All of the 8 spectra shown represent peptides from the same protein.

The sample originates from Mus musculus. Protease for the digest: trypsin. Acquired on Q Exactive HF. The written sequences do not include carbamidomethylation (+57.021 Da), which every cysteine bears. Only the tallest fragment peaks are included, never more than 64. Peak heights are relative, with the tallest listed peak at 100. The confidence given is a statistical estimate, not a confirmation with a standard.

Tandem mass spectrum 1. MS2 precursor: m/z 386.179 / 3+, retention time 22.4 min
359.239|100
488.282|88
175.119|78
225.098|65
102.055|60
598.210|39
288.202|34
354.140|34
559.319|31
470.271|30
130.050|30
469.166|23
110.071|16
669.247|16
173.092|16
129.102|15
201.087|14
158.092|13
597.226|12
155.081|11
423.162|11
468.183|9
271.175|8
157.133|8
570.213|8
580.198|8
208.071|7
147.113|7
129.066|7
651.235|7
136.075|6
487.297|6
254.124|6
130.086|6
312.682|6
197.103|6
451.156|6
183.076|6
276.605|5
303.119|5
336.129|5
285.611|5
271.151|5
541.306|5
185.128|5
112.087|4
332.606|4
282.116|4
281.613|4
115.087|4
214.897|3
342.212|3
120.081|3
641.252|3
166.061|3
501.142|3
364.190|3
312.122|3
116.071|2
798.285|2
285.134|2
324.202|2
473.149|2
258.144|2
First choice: SHEN(deam)EAEALR [high, 98%]
Explained peaks: 102.055 [Imm-E] | 110.071 [Imm-H] | 112.087 [Imm-R-NH3] | 157.133 [int(AL-CO)] | 158.092 [y1-NH3] | 173.092 [int(EA-CO)] | 175.119 [y1] | 183.076 [int(EA-H2O)] | 185.128 [int(AL)] | 197.103 [a2] | 201.087 [int(EA)] | 225.098 [b2] | 271.175 [y2-NH3] | 288.202 [y2] | 336.129 [b3-H2O] | 342.212 [y3-NH3] | 354.140 [b3] | 359.239 [y3] | 451.156 [b4-H2O] | 469.166 [b4] | 470.271 [y4-H2O] | 488.282 [y4] | 541.306 [y5-H2O] | 559.319 [y5] | 570.213 [a5] | 580.198 [b5-H2O] | 598.210 [b5] | 641.252 [a6] | 651.235 [b6-H2O] | 669.247 [b6] | 798.285 [b7]

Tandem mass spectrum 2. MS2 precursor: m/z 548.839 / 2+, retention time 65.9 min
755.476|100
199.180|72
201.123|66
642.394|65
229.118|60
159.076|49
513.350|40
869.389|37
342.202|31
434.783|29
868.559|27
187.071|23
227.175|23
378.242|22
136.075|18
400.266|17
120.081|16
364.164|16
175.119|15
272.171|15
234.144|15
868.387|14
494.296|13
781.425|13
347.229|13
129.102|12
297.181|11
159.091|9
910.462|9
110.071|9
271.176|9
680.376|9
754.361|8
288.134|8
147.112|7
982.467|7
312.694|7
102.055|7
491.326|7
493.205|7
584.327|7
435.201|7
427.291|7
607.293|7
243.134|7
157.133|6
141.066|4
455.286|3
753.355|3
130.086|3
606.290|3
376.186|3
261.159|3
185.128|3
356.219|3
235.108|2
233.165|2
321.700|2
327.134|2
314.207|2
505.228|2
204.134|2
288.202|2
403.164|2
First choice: N(deam)LILELKPR [high, 99%]
Explained peaks: 102.055 [Imm-E] | 175.119 [y1] | 199.180 [int(LI-CO)] | 201.123 [a2] | 227.175 [int(LI)] | 229.118 [b2] | 243.134 [int(LE)] | 272.171 [y2] | 312.694 [y5-H2O 2+] | 314.207 [a3] | 321.700 [y5 2+] | 342.202 [b3] | 356.219 [int(ILE)] | 378.242 [y6 2+] | 400.266 [y3] | 427.291 [a4] | 434.783 [y7 2+] | 455.286 [b4] | 491.326 [y8 2+] | 513.350 [y4] | 584.327 [b5] | 642.394 [y5] | 755.476 [y6] | 868.559 [y7]

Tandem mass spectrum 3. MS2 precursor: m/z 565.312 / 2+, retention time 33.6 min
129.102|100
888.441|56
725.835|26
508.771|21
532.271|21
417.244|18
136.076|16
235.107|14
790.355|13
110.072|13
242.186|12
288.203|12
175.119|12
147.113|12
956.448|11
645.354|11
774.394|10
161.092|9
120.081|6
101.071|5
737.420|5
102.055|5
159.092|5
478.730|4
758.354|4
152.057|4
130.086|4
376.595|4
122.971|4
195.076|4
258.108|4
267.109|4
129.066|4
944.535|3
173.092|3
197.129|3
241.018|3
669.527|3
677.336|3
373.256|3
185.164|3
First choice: LKNELN(deam)ELR [high, 99%]
Explained peaks: 102.055 [Imm-E] | 175.119 [y1] | 242.186 [b2] | 288.203 [y2] | 417.244 [y3] | 508.771 [y8 2+] | 532.271 [y4] | 645.354 [y5] | 774.394 [y6] | 888.441 [y7]

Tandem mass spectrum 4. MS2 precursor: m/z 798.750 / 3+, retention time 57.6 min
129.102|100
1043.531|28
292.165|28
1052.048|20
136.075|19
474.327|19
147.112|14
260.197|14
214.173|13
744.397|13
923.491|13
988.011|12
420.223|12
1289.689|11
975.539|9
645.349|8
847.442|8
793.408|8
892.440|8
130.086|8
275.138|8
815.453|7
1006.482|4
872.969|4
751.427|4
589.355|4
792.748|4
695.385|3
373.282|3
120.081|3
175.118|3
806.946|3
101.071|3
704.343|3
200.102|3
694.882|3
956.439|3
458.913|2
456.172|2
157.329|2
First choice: YKQETDQLVSNLKEEN(deam)TLLK [high, 99%]
Explained peaks: 101.071 [Imm-Q] | 129.102 [y1-H2O] | 130.086 [y1-NH3] | 136.075 [Imm-Y] | 147.112 [y1] | 260.197 [y2] | 275.138 [b4 2+] | 292.165 [b2] | 373.282 [y3] | 420.223 [b3] | 474.327 [y4] | 589.355 [y5] | 645.349 [y11 2+] | 694.882 [y12 2+] | 695.385 [y12 2+ isotope] | 744.397 [y19 3+] | 751.427 [y13 2+] | 792.748 [precursor-H2O 3+] | 806.946 [y14-NH3 2+] | 815.453 [y14 2+] | 847.442 [y7] | 872.969 [y15 2+] | 923.491 [y16 2+] | 975.539 [y8] | 988.011 [y17 2+] | 1006.482 [b8] | 1043.531 [y18-NH3 2+] | 1052.048 [y18 2+] | 1289.689 [y11]

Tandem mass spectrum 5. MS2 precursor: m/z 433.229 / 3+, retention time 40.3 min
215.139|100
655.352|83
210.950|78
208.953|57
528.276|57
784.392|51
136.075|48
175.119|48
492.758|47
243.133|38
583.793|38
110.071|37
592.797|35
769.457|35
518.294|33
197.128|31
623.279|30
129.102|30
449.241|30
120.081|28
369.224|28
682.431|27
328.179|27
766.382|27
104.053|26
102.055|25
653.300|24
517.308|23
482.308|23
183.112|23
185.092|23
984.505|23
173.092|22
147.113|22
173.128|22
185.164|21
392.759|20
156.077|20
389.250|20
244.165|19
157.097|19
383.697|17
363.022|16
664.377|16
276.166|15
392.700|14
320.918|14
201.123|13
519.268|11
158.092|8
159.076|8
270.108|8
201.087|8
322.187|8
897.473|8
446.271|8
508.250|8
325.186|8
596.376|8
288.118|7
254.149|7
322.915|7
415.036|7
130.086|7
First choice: IEASLQ(deam)HEITR [high, 99%]
Explained peaks: 102.055 [Imm-E] | 110.071 [Imm-H] | 158.092 [y1-NH3] | 159.076 [int(AS)] | 173.092 [int(EA-CO)] | 173.128 [int(SL-CO)] | 175.119 [y1] | 183.112 [int(SL-H2O)] | 201.087 [int(EA)] | 201.123 [int(SL)] | 215.139 [a2] | 243.133 [b2] | 270.108 [int(EAS-H2O)] | 276.166 [y2] | 288.118 [int(EAS)] | 328.179 [y5 2+] | 383.697 [y6-H2O 2+] | 389.250 [y3] | 392.700 [y6 2+] | 449.241 [y7 2+] | 492.758 [y8 2+] | 518.294 [y4] | 519.268 [y9-H2O 2+] | 528.276 [y9 2+] | 583.793 [y10-H2O 2+] | 592.797 [y10 2+] | 655.352 [y5] | 766.382 [y6-H2O] | 784.392 [y6] | 897.473 [y7] | 984.505 [y8]

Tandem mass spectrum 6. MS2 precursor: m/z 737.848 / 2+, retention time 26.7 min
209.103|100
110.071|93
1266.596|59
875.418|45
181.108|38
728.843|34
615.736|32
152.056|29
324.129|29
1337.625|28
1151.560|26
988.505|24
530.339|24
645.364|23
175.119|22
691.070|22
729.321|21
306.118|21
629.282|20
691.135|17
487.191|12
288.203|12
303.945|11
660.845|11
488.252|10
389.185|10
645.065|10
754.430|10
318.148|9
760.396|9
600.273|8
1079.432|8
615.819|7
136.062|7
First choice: HADYLN(deam)DDQKVR [high, 99%]
Explained peaks: 110.071 [Imm-H] | 175.119 [y1] | 181.108 [a2] | 209.103 [b2] | 306.118 [b3-H2O] | 324.129 [b3] | 487.191 [b4] | 530.339 [y4] | 600.273 [b5] | 645.364 [y5] | 728.843 [precursor-H2O 2+] | 760.396 [y6] | 875.418 [y7] | 988.505 [y8] | 1151.560 [y9] | 1266.596 [y10] | 1337.625 [y11]

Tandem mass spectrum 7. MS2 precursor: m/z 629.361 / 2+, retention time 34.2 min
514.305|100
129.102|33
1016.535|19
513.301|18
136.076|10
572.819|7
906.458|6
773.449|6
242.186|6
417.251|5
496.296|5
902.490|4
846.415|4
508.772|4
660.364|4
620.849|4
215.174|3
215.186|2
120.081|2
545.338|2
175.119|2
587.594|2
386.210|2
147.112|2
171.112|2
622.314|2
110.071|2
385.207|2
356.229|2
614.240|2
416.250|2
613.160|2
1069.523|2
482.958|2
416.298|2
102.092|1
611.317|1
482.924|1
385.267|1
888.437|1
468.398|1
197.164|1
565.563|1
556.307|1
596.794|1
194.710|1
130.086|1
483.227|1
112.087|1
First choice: LKNELN(deam)ELRK [high, 99%]
Explained peaks: 112.087 [Imm-R-NH3] | 129.102 [y1-H2O] | 130.086 [y1-NH3] | 147.112 [y1] | 242.186 [b2] | 356.229 [b3] | 416.298 [y3] | 508.772 [y8 2+] | 545.338 [y4] | 556.307 [b9 2+] | 572.819 [y9 2+] | 620.849 [precursor-NH3 2+] | 660.364 [y5] | 773.449 [y6] | 902.490 [y7] | 1016.535 [y8]

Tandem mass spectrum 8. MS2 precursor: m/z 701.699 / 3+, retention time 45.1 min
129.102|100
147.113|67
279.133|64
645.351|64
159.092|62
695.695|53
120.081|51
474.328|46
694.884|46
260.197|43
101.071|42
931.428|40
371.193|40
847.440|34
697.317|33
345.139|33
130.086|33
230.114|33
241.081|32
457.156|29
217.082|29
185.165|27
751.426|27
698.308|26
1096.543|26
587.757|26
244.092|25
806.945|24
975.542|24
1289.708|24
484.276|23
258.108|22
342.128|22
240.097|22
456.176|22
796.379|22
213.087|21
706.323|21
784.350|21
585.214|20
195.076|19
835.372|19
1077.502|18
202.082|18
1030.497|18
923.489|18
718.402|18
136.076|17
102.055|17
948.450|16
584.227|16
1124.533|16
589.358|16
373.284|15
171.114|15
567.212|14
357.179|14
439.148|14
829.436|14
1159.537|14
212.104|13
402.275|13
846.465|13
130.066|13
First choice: QETDQLVSNLKEEN(deam)TLLK [high, 99%]
Explained peaks: 101.071 [a1] | 102.055 [Imm-E] | 129.102 [y1-H2O] | 130.086 [y1-NH3] | 147.113 [y1] | 202.082 [int(SN)] | 217.082 [int(TD)] | 230.114 [a2] | 240.097 [b2-H2O] | 241.081 [b2-NH3] | 244.092 [int(DQ)] | 258.108 [b2] | 260.197 [y2] | 342.128 [b3-NH3] | 345.139 [int(TDQ)] | 357.179 [int(DQL)] | 373.284 [y3] | 456.176 [b4-H2O] | 457.156 [b4-NH3] | 474.328 [y4] | 584.227 [b5-H2O] | 585.214 [b5-NH3] | 589.358 [y5] | 645.351 [y11 2+] | 694.884 [y12 2+] | 695.695 [precursor-H2O 3+] | 697.317 [b6-H2O] | 698.308 [b6-NH3] | 718.402 [y6] | 751.426 [y13 2+] | 796.379 [b7-H2O] | 806.945 [y14-NH3 2+] | 829.436 [y7-H2O] | 847.440 [y7] | 923.489 [y16 2+] | 975.542 [y8] | 1289.708 [y11]

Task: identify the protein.
Unconventional myosin-Va (Myo5a, Q99104).